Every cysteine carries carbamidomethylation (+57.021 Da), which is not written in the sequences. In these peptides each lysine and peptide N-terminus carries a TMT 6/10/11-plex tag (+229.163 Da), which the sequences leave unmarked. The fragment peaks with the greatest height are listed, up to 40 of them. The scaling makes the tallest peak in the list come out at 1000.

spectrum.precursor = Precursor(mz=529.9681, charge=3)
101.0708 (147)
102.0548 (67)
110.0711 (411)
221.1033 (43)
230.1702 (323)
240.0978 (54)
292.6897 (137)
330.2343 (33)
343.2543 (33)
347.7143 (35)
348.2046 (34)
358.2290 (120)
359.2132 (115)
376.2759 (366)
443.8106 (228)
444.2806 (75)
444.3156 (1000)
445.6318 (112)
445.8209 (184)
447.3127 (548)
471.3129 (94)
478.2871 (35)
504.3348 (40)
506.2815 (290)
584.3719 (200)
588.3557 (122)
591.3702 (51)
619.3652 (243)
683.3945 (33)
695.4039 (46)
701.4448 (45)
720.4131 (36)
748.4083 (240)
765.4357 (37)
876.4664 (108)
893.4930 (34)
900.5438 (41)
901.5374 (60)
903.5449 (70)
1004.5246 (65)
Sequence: EFIEQQHAK
Certainty: secure, 99%
Calculated mass: 1586.8822 Da
Matched intensity: 58%
Bond coverage: 8 of 8
Protein: NADH dehydrogenase [ubiquinone] 1 beta subcomplex subunit 10 (Ndufb10, A6HCX0)
Protein positions: 50-58
Protein's organism: Rattus norvegicus
Fragment matches:
101.07	Imm-Q
102.05	Imm-E
110.07	Imm-H
230.17	intact tag
292.69	y(3)^2+
348.20	y(4)-NH3^2+
359.21	b(1)
376.28	y(1)
447.31	y(2)
478.29	a(2)
506.28	b(2)
584.37	y(3)
591.37	a(3)
619.37	b(3)
695.40	y(4)-NH3
720.41	a(4)
748.41	b(4)
876.47	b(5)
1004.52	b(6)

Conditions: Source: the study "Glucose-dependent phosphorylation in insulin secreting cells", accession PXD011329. Species: Rattus norvegicus. Sample details: strain: INS-1E; material: cell lysate; medium: Krebs-Ringer bicarbonate HEPES buffer; multiplexed conditions: high glucose 16.7 mM and low glucose 2.5 mM at 5, 30 and 60 min. Proteins were proteolysed with trypsin. The instrument used was LTQ Orbitrap Elite.